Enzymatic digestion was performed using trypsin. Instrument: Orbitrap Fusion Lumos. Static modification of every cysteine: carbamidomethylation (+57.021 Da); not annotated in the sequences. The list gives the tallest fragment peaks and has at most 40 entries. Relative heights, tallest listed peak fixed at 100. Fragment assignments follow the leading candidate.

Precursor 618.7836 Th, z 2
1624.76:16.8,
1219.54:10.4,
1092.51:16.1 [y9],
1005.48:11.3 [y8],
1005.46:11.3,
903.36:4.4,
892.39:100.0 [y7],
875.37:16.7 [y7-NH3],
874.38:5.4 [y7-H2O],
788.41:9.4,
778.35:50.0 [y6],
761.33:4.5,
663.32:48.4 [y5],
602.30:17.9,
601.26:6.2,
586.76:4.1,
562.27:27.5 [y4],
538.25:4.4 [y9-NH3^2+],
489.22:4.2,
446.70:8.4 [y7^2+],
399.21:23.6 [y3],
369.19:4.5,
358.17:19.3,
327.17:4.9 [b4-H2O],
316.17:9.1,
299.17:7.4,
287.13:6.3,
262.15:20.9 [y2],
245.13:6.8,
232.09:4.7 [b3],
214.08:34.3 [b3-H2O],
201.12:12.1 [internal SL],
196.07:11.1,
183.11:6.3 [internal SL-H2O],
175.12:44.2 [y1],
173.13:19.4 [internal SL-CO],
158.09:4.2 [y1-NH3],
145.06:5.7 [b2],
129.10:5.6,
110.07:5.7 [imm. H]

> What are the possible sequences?
GSSLNDTYHSR, secure

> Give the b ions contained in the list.
b2 and b3.

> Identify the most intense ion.
Ion y7 is the peak at m/z 892.39: the last 7 residues (NDTYHSR), charge 1+.

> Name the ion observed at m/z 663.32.
m/z 663.32, ion y5, the last 5 residues (TYHSR), charge 1+.

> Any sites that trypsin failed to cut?
Missed cleavages: none.